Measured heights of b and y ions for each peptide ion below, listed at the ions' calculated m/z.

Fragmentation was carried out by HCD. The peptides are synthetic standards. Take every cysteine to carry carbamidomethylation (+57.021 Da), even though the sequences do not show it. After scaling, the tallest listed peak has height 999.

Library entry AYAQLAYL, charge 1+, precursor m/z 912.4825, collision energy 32
235.108 999 b2
295.165 250 y2
306.145 629 b3
434.203 519 b4
547.287 500 b5
618.325 310 b6
781.388 50 b7

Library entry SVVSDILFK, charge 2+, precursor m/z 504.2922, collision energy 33
147.113 70 y1
187.108 569 b2
286.176 40 b3
294.181 300 y2
407.265 210 y3
520.349 140 y4
635.376 110 y5
722.408 579 y6
821.477 999 y7

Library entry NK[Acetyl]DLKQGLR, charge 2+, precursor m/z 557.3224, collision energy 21
175.119 230 y1
285.156 649 b2
345.224 280 y3
400.183 380 b3
473.283 290 y4
500.301 609 y8(2+)
513.267 250 b4
601.378 320 y5
714.462 380 y6
769.420 100 b6
829.489 999 y7
939.526 120 b8

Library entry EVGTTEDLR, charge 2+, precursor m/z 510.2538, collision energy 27
229.118 100 b2
288.203 310 y2
317.164 50 y5(2+)
387.187 190 b4
403.230 130 y3
532.273 240 y4
633.320 569 y5
734.368 110 y6
791.389 999 y7

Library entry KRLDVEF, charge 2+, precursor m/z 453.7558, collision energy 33
166.086 879 y1
257.161 220 b4(2+)
285.203 50 b2
295.129 20 y2
306.695 80 b5(2+)
371.216 110 b6(2+)
398.287 30 b3
513.314 999 b4
612.383 420 b5
741.425 669 b6
778.409 30 y6

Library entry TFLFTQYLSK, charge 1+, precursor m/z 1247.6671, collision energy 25
362.207 480 b3
509.276 260 b4
510.292 829 y4
638.351 300 y5
738.382 629 b6
739.398 490 y6
886.467 390 y7
901.445 999 b7
1014.529 769 b8
1101.562 240 b9

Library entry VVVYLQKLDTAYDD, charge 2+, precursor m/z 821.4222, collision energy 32
134.045 90 y1
199.144 999 b2
249.072 360 y2
298.213 450 b3
412.135 110 y3
461.276 110 b4
574.360 90 b5
697.390 30 b12(2+)
702.419 50 b6
754.903 60 b13(2+)
940.426 150 y8
1058.625 110 b9
1068.484 60 y9
1159.672 30 b10
1181.568 120 y10
1230.709 50 b11
1344.632 180 y11
1443.700 50 y12

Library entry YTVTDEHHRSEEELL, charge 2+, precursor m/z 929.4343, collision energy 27
245.186 30 y2
265.118 100 b2
364.187 20 b3
465.234 20 b4
570.265 20 b9(2+)
580.261 40 b5
613.781 20 b10(2+)
639.807 30 y10(2+)
678.302 100 b11(2+)
697.321 30 y11(2+)
709.304 30 b6
742.824 190 b12(2+)
747.845 160 y12(2+)
797.379 180 y13(2+)
807.345 999 b13(2+)
846.363 110 b7
847.903 80 y14(2+)
863.887 839 b14(2+)
875.447 140 y7
983.422 50 b8
1012.506 200 y8
1139.523 50 b9
1149.565 140 y9
1278.607 100 y10
1355.597 20 b11
1393.634 60 y11
1484.640 10 b12
1494.682 100 y12
1593.750 40 y13

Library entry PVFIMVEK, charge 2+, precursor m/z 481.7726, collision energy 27
147.113 70 y1
197.128 380 b2
276.155 80 y2
344.197 110 b3
375.224 80 y3
457.281 50 b4
506.264 120 y4
588.321 50 b5
619.348 150 y5
687.390 20 b6
766.417 999 y6
865.485 270 y7

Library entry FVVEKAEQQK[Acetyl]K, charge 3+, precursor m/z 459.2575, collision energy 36
147.113 220 y1
159.113 20 y2(2+)
247.144 220 b2
317.218 500 y2
445.277 110 y3
451.259 490 y7(2+)
515.780 190 y8(2+)
565.314 240 y9(2+)
573.336 160 y4
614.848 30 y10(2+)
702.378 380 y5
773.415 999 y6
901.510 420 y7
1030.553 200 y8

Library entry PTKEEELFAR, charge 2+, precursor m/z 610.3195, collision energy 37
175.119 589 y1
199.108 150 b2
246.156 90 y2
327.203 30 b3
393.224 90 y3
456.245 70 b4
506.309 250 y4
511.269 170 y8(2+)
561.793 50 y9(2+)
585.288 30 b5
635.351 340 y5
764.394 599 y6
893.436 999 y7
1021.531 460 y8
1122.579 360 y9

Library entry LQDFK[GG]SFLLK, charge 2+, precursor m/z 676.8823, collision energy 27
147.113 170 y1
242.150 500 b2
260.197 140 y2
357.177 200 b3
373.281 70 y3
498.797 40 y7(2+)
504.245 30 b4
520.349 60 y4
547.287 10 b8(2+)
556.311 60 y8(2+)
607.381 250 y5
620.340 270 y9(2+)
746.383 70 b5
833.415 20 b6
849.519 170 y6
980.484 30 b7
996.588 190 y7
1093.568 110 b8
1111.615 999 y8
1206.652 80 b9
1239.673 40 y9

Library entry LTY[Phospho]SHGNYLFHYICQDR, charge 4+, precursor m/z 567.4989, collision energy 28
175.119 70 y1
215.139 70 b2
290.146 20 y2
341.633 10 b5(2+)
418.204 10 y3
471.871 20 b11(3+)
496.224 130 y7(2+)
508.697 20 b8(2+)
565.239 20 b9(2+)
569.759 50 y8(2+)
574.932 80 y13(3+)
578.235 160 y4
603.942 50 y14(3+)
626.301 20 y9(2+)
682.260 10 b5
684.952 420 y15(3+)
691.319 260 y5
707.303 70 b11(2+)
707.832 70 y10(2+)
718.635 999 y16(3+)
764.854 30 y11(2+)
793.364 170 y12(2+)
854.383 230 y6
861.894 40 y13(2+)
905.410 30 y14(2+)
991.441 70 y7
1016.387 20 b8
1129.471 20 b9
1138.510 20 y8